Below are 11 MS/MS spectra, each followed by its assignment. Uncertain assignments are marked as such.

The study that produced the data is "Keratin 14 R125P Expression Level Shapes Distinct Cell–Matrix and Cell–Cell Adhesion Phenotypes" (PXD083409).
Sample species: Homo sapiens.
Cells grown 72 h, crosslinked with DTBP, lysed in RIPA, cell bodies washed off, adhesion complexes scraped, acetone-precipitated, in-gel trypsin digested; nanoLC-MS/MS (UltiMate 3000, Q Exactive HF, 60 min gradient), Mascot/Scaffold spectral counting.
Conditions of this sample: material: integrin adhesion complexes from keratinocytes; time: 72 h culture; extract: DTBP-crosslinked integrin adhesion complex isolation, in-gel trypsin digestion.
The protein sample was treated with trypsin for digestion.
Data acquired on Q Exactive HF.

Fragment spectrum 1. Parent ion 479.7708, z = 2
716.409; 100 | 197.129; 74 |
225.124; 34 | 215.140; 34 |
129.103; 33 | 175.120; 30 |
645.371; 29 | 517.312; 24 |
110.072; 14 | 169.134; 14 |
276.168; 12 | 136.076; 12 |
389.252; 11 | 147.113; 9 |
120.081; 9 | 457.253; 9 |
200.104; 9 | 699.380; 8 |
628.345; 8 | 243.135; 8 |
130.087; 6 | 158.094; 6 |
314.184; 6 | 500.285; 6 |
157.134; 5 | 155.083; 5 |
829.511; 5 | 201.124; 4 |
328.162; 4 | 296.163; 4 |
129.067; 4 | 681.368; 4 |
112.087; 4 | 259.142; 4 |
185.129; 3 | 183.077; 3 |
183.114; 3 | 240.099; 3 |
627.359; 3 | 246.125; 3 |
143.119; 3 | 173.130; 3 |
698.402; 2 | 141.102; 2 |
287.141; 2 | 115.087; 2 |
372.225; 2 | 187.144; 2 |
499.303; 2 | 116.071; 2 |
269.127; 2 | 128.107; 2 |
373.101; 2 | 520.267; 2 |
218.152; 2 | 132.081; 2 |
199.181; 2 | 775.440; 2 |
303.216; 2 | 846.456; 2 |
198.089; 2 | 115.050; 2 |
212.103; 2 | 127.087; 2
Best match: (ac)-SLAQQLTR
P(correct): 85%
Also possible: none of these (15%)
Elemental formula: C40H71N13O14
Mass error: +2.8 ppm
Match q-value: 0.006
Source protein: Laminin subunit gamma-2 (LAMC2, Q13753)
Observed mass: 957.527 Da
Annotation:
imm R-NH3	112.087
internal LA-CO	157.134
y(1)-NH3	158.094
y(1)	175.120
internal LA	185.129
internal AQ	200.104
a(2)	215.140
b(2)-H2O	225.124
b(2)	243.135
y(2)-NH3	259.142
y(2)	276.168
b(3)-H2O	296.163
y(5)-H2O^2+	314.184
internal AQQ	328.162
y(3)-NH3	372.225
y(3)	389.252
y(4)-H2O	499.303
y(4)-NH3	500.285
y(4)	517.312
y(5)-H2O	627.359
y(5)-NH3	628.345
y(5)	645.371
y(6)-H2O	698.402
y(6)-NH3	699.380
y(6)	716.409

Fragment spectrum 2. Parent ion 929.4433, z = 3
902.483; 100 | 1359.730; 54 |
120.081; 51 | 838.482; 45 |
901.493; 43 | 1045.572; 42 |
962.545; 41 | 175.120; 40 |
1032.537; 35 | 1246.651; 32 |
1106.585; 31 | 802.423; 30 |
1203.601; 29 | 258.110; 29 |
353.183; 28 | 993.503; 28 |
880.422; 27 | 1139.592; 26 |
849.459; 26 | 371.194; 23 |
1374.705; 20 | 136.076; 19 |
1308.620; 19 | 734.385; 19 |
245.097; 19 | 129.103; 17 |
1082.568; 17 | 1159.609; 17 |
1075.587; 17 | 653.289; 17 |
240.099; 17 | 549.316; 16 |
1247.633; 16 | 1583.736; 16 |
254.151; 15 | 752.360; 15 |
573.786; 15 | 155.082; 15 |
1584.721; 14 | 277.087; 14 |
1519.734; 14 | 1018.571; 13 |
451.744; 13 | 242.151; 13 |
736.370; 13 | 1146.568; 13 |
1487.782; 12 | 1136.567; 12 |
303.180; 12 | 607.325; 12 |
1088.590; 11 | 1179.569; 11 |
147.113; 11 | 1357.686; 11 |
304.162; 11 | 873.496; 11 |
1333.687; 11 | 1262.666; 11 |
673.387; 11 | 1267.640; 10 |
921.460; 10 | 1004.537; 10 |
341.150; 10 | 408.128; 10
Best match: RFQLQEVMM(ox)EFQGPMPAGM(diox)LIER
P(correct): 20%
Also possible: RFQLQEVMM(ox)EFQGPM(diox)PAGMLIER (15%); none of these (65%)
Localization is not certain.
Observed mass: 2785.308 Da
Annotation under the best match:
imm F	120.081
y(1)	175.120
y(2)	304.162
internal LQE-H2O	353.183
internal LQE	371.194
internal MM(ox)E	408.128
y(10)^2+	573.786
b(5)	673.387
b(6)	802.423
a(7)	873.496
b(7)	901.493
a(8)	1004.537
b(8)	1032.537
y(10)	1146.568
b(9)	1179.569
y(11)	1203.601
b(10)	1308.620
b(12)-CH4SO	1519.734
b(12)	1583.736

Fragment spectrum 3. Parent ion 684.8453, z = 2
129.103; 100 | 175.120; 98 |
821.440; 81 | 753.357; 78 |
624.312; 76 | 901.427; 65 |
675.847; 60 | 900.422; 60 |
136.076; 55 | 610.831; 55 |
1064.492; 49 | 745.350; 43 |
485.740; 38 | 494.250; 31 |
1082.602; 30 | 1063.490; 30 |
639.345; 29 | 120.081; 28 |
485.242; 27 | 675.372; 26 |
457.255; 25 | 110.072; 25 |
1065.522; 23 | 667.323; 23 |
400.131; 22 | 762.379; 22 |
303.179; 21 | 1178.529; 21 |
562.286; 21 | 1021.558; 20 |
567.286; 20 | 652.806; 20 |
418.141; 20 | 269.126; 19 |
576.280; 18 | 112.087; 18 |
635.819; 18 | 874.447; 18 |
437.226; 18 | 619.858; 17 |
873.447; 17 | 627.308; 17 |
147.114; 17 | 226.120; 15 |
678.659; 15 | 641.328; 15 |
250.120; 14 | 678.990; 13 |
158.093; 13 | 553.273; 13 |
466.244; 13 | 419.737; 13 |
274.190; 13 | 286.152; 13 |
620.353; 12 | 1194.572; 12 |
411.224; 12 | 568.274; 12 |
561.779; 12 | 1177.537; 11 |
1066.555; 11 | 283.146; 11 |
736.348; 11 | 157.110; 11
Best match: (ac)-C(cam)QSLPQRPNAR
P(correct): 30%
Also possible: none of these (70%)
Observed mass: 1367.676 Da
Annotation:
imm R-NH3	112.087
y(1)-H2O	157.110
y(1)-NH3	158.093
y(1)	175.120
b(3)-H2O	400.131
y(7)-NH3^2+	411.224
b(3)	418.141
y(7)^2+	419.737
y(4)	457.255
p-H2O^2+	675.847
y(7)-NH3	821.440
y(9)-NH3	1021.558
b(10)-NH3	1177.537
b(10)	1194.572

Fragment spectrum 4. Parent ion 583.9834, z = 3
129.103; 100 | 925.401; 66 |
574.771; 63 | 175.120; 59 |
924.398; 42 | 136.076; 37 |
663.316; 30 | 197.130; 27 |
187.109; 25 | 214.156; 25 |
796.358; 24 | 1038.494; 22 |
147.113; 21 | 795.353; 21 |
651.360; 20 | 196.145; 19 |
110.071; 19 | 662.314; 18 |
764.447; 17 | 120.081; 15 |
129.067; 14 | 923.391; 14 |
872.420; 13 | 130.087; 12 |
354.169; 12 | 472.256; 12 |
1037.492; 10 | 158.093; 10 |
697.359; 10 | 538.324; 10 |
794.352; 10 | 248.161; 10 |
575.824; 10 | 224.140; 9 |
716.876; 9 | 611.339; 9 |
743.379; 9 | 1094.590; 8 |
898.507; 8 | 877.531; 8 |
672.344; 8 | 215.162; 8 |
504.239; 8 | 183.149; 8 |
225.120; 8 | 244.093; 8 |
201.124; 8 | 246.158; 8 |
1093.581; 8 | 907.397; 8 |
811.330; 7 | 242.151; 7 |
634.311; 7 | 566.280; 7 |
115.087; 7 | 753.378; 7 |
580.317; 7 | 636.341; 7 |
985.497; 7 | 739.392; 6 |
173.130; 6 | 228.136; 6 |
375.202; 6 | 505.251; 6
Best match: KVQDSNAEILANYRK via the M+1 peak
P(correct): 99%
Also possible: none close
Elemental formula: C75H125N23O25
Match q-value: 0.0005
Source protein: Uveal autoantigen with coiled-coil domains and ankyrin repeats (UACA, Q9BZF9)
Observed mass: 1748.928 Da (M+1 peak)
Annotation:
y(1)-H2O	129.103
y(1)-NH3	130.087
imm Y	136.076
y(1)	147.113
y(4)	580.317
y(5)	651.360
b(6)	672.344
y(12)^2+	697.359
b(7)	743.379
y(6)	764.447
b(8)	872.420
y(7)	877.531
b(9)	985.497

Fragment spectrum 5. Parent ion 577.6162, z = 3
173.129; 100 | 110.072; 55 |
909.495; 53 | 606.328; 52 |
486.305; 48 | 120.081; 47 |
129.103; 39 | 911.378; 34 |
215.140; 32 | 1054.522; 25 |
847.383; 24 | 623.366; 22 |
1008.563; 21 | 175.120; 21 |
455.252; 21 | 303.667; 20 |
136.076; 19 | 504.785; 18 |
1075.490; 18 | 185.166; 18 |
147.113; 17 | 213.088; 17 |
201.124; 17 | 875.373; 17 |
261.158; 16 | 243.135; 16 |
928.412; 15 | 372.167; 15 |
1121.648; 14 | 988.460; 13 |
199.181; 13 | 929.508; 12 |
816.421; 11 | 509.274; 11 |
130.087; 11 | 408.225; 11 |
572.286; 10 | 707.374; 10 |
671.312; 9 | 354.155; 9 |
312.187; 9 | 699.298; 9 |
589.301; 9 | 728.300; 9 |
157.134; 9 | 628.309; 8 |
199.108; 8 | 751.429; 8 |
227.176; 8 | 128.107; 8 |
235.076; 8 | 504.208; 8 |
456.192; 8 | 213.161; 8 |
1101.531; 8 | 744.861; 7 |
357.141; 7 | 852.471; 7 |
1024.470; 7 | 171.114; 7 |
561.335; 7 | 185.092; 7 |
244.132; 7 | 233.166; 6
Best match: LEM(ox)SSLPDLTPTFNK with a sodium ion in place of a proton (+21.982 Da); the site is not settled
P(correct): 90%
Also possible: none close
Source protein: Laminin subunit beta-3 (LAMB3, Q13751)
Observed mass: 1729.827 Da
Annotation:
imm F	120.081
y(1)-H2O	129.103
y(1)-NH3	130.087
y(1)	147.113
a(2)	215.140
b(2)	243.135
y(2)-NH3	244.132
y(2)	261.158
y(5)^2+	303.667
y(3)	408.225
y(4)	509.274
y(5)-NH3	589.301
y(5)	606.328
y(6)	707.374
y(13)^2+	744.861
b(8)-CH4SO	847.383
b(8)	911.378
b(9)	1024.470
y(9)	1054.522

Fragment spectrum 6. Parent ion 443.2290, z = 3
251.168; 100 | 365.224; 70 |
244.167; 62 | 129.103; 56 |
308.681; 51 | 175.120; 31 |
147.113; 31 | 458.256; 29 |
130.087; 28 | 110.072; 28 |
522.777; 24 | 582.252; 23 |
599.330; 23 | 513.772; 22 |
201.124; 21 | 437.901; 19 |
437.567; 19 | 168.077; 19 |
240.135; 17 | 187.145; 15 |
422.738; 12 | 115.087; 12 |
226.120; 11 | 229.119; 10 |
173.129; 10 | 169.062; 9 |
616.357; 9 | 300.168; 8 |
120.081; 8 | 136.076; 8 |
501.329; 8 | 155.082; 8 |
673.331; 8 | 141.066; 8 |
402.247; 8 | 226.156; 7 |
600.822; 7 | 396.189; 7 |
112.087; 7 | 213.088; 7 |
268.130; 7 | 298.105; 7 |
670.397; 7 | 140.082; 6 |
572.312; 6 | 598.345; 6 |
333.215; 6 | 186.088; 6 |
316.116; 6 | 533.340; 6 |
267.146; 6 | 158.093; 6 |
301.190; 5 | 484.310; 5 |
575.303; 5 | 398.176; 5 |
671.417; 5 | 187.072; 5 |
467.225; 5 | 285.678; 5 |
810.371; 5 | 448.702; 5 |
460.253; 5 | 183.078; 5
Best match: PQEM(ox)GVHTVSVK
P(correct): 75%
Also possible: none of these (25%)
Observed mass: 1326.665 Da
Annotation:
imm H	110.072
y(1)-H2O	129.103
y(1)-NH3	130.087
y(1)	147.113
b(2)	226.120
y(3)	333.215
b(7)^2+	398.176
b(8)^2+	448.702
y(6)	670.397

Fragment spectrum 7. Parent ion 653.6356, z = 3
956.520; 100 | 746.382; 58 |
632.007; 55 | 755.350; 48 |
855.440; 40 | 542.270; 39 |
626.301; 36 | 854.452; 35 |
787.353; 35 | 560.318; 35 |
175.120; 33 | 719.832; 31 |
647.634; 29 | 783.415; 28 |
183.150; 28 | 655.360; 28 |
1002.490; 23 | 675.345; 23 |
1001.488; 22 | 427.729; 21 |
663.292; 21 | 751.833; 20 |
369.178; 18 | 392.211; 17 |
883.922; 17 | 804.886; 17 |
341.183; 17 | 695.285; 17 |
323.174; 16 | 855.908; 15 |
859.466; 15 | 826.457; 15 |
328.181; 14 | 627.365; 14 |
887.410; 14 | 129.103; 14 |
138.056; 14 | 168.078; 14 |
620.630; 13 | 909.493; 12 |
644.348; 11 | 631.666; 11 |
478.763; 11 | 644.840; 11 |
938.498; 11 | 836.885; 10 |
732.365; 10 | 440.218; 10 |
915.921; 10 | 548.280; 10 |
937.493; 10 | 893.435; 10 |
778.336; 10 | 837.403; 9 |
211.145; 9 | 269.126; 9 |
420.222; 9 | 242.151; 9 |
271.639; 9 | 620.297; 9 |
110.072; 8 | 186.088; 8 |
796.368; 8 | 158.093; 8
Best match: QGTVALQEAQDTM(ox)QGTSR with a sodium ion in place of a proton (+21.982 Da); the site is not settled
P(correct): 90%
Also possible: none close
Source protein: Laminin subunit beta-3 (LAMB3, Q13751)
Observed mass: 1957.885 Da
Annotation:
a(2)	158.093
b(2)-H2O	168.078
y(1)	175.120
b(2)	186.088
b(3)-H2O	269.126
b(4)-NH3	369.178
y(4)	420.222
b(5)-NH3	440.218
y(5)	548.280
p-H2O^3+	647.634
y(12)-CH4SO^2+	663.292
y(12)^2+	695.285
y(13)-CH4SO^2+	719.832
y(7)-CH4SO	732.365
y(13)^2+	751.833
y(14)-CH4SO^2+	755.350
y(14)^2+	787.353
y(7)	796.368
y(15)-CH4SO^2+	804.886
y(15)^2+	836.885
y(17)-CH4SO^2+	883.922
y(16)^2+	887.410
y(17)^2+	915.921

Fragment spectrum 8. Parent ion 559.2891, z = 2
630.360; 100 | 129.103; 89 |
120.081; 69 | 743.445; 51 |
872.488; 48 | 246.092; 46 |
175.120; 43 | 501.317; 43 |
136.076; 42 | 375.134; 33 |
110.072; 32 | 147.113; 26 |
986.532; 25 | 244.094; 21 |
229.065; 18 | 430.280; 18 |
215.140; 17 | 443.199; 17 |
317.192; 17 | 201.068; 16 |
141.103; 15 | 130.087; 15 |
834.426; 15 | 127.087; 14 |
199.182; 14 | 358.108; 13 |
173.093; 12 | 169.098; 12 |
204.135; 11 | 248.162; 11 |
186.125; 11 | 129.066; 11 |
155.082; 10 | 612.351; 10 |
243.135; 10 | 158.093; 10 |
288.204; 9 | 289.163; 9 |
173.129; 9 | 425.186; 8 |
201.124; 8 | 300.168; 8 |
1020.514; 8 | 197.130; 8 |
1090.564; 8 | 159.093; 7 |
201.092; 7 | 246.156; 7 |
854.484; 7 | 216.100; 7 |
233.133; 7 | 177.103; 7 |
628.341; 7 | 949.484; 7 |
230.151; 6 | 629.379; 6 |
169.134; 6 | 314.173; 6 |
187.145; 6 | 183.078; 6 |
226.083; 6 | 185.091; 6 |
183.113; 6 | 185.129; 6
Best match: MNEIQ(deam)AIAAR
P(correct): 99%
Also possible: none close
Elemental formula: C46H80N14O16S
Mass error: +3.5 ppm
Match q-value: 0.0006
Source protein: Laminin subunit beta-3 (LAMB3, Q13751)
Observed mass: 1116.564 Da
Annotation:
y(1)-NH3	158.093
y(1)	175.120
internal AI	185.129
internal EI-CO	215.140
internal NE-CO	216.100
internal NE-H2O	226.083
b(2)-NH3	229.065
internal EI	243.135
internal NE	244.094
b(2)	246.092
y(2)	246.156
y(3)-NH3	300.168
internal IQ(deam)A	314.173
y(3)	317.192
b(3)-NH3	358.108
b(3)	375.134
y(4)	430.280
y(5)	501.317
y(6)	630.360
y(7)	743.445
y(8)-H2O	854.484
y(8)	872.488
y(9)	986.532

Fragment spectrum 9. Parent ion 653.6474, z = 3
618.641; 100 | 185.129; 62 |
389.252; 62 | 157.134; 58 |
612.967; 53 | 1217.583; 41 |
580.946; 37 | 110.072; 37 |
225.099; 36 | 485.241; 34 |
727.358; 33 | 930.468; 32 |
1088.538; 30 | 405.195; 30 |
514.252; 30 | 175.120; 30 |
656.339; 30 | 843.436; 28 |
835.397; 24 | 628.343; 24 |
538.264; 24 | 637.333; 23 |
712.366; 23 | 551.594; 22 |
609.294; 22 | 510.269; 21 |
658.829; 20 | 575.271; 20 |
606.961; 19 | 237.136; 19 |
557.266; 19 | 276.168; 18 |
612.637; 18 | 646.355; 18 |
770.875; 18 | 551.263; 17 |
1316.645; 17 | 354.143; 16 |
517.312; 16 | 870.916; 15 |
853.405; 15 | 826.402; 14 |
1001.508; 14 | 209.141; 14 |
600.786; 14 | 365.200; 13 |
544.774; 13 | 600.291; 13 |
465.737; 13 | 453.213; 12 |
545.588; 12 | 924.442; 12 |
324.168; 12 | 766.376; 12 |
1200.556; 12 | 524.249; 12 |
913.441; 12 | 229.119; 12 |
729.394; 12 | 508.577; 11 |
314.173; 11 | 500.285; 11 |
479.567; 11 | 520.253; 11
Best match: MSAAELRSLEEMS(ph)LRR
P(correct): 40%
Also possible: none of these (60%)
Observed mass: 1957.920 Da
Annotation:
y(1)	175.120
b(10)^2+	544.774
y(8)^2+	557.266
b(11)-H2O^2+	600.291
y(9)^2+	600.786
b(11)^2+	609.294
y(13)-H2O^2+	826.402
y(13)^2+	835.397
y(14)^2+	870.916
b(10)	1088.538
y(9)	1200.556
b(11)	1217.583

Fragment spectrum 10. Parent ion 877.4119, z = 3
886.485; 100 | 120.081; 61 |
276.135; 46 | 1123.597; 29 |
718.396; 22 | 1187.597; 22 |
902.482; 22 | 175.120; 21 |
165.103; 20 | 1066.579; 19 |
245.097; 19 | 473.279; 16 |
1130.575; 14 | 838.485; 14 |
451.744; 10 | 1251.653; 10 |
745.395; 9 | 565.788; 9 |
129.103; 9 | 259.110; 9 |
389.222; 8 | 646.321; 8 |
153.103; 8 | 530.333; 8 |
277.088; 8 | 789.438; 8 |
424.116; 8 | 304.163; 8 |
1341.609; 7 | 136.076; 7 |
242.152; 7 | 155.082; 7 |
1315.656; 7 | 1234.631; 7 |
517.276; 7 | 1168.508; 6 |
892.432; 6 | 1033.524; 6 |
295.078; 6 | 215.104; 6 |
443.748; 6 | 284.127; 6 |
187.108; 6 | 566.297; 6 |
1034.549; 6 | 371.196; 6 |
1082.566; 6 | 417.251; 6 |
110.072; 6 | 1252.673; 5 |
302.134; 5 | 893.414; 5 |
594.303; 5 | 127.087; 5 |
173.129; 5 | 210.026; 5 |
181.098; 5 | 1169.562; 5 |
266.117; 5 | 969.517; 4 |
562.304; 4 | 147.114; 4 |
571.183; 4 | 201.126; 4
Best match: FQLQEVMM(diox)EFQGPM(ox)PAGMLIER
P(correct): 45%
Also possible: FQLQEVM(diox)MEFQGPM(ox)PAGMLIER (40%); none of these (15%)
Localization is not certain.
Source protein: Laminin subunit beta-3 (LAMB3, Q13751)
Observed mass: 2629.214 Da
Annotation under the best match:
imm F	120.081
internal GP-CO	127.087
internal GP	155.082
y(1)	175.120
internal QL	242.152
internal PM(ox)	245.097
b(2)-NH3	259.110
b(2)	276.135
internal MM(diox)	295.078
y(2)	304.163
internal LQE	371.196
b(3)	389.222
y(3)	417.251
y(8)^2+	443.748
b(4)	517.276
y(4)	530.333
y(11)-CH4SO^2+	562.304
y(10)^2+	565.788
y(11)^2+	594.303
b(5)	646.321
y(6)	718.396
b(6)	745.395
y(7)	789.438
y(8)	886.485
y(9)	1033.524
y(10)-CH4SO	1066.579
y(11)-CH4SO	1123.597
y(10)	1130.575
b(9)	1168.508
y(11)	1187.597
y(12)-CH4SO	1251.653
y(12)	1315.656

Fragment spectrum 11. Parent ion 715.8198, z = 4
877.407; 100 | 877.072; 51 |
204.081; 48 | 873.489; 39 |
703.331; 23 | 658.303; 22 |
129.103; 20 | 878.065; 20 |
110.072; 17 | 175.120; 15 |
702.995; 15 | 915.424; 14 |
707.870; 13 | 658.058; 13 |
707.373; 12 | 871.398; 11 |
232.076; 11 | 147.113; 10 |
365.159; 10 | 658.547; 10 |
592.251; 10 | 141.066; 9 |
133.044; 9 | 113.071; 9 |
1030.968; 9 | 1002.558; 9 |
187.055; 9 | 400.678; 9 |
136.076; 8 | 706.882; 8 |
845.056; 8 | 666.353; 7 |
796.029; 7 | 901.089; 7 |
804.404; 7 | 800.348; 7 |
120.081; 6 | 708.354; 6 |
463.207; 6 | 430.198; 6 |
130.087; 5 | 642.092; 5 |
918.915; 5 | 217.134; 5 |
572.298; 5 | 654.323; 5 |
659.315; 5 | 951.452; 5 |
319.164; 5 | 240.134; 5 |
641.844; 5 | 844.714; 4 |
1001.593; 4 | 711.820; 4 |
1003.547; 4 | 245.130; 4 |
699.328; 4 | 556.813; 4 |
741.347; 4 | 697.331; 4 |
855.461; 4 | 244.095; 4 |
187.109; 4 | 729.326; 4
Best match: C(cam)APFYNN(deam)RPWRPAEGQDAHEC(cam)QR
P(correct): 40%
Also possible: C(cam)APFYN(deam)NRPWRPAEGQDAHEC(cam)QR (40%); none of these (20%)
Localization is not certain.
Observed mass: 2859.250 Da
Annotation under the best match:
imm H	110.072
imm F	120.081
a(1)	133.044
imm Y	136.076
y(1)	175.120
a(2)	204.081
b(2)	232.076
y(5)^2+	365.159
y(6)^2+	400.678
y(3)	463.207
y(4)	592.251
y(17)^3+	703.331
y(18)^3+	741.347
y(6)	800.348
y(20)^3+	844.714
y(20)^3+ 13C	845.056
y(21)^3+	877.072
y(21)^3+ 13C	877.407
y(15)^2+	918.915
b(17)^2+	1030.968